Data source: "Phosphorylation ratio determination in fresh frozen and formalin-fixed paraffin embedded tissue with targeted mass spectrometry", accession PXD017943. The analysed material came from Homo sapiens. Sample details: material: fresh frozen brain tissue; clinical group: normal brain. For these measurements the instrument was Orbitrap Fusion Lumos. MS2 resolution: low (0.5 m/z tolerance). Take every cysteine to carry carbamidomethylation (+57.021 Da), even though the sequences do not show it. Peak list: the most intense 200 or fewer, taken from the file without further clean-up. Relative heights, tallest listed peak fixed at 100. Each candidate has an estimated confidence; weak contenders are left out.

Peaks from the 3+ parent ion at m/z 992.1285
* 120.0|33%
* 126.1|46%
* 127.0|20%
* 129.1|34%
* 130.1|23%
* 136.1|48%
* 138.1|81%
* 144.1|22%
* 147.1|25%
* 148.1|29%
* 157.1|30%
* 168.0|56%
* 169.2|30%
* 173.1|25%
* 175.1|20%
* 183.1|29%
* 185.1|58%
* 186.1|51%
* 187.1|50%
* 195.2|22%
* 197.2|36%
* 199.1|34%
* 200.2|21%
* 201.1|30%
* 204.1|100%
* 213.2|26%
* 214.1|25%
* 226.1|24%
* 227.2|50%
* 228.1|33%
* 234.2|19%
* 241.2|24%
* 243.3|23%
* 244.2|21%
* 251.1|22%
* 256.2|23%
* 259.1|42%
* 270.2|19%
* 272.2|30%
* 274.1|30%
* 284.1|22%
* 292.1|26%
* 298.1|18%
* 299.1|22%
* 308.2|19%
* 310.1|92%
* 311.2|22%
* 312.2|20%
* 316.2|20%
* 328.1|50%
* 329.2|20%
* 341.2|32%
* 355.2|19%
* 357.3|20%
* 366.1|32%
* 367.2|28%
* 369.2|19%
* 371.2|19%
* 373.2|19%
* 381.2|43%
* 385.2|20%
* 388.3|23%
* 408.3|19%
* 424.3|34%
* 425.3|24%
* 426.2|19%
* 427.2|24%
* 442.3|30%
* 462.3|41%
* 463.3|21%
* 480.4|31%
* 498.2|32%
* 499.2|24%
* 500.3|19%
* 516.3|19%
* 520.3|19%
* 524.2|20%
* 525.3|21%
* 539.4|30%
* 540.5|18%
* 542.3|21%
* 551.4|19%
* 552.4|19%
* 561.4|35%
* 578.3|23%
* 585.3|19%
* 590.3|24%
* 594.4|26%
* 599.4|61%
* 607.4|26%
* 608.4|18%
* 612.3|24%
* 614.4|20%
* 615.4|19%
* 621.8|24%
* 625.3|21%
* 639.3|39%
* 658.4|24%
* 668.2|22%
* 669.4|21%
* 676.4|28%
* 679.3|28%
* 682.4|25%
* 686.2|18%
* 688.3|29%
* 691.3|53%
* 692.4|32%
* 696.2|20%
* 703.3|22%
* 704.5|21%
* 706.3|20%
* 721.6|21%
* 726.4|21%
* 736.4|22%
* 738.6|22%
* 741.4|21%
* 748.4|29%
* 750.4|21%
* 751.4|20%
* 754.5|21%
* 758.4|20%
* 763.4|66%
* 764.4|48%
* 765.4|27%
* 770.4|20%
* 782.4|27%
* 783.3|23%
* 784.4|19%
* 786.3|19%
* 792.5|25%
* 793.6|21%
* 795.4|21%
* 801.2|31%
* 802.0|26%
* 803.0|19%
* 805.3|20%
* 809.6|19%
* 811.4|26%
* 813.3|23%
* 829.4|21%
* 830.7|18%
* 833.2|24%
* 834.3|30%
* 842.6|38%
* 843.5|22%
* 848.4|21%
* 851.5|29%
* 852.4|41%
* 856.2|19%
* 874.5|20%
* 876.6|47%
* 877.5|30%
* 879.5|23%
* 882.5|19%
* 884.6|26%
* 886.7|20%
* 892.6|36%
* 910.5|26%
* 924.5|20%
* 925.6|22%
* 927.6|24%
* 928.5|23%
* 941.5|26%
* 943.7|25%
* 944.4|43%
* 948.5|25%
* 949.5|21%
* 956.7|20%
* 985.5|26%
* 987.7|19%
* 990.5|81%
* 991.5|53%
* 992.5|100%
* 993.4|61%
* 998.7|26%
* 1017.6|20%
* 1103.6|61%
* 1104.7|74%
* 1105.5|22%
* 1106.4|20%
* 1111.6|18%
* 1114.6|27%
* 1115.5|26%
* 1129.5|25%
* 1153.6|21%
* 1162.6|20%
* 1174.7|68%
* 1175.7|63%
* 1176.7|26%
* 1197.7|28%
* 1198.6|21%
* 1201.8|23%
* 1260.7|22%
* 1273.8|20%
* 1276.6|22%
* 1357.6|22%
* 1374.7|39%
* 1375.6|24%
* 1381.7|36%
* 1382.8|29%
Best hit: ENQGSHES(+79.97)PTLNPETVAINLSDVDLSK [favoured, 75%] / ENQGSHESPT(+79.97)LNPETVAINLSDVDLSK [outside chance, 15%] / ENQGS(+79.97)HESPTLNPETVAINLSDVDLSK [outside chance, 5%]
Protein match: Tumor necrosis factor receptor superfamily member 6 (FAS, P25445)
Protein positions: 205-231
Precursor neutral mass: 2973.364 Da
Peak assignments under the best match: 129.1 (y1-H2O) | 147.1 (y1) | 226.1 (b2-H2O) | 227.2 (b2-NH3) | 234.2 (y2) | 462.3 (y4) | 498.2 (b5-H2O) | 561.4 (y5) | 658.4 (y6-H2O) | 676.4 (y6) | 736.4 (b13++) | 763.4 (y7) | 801.2 (y15++ or b14++) | 876.6 (y8) | 877.5 (y8 iso1) | 1103.6 (y10) | 1174.7 (y11) | 1175.7 (y11 iso1) | 1273.8 (y12 or y23++) | 1276.6 (b12-H3PO4)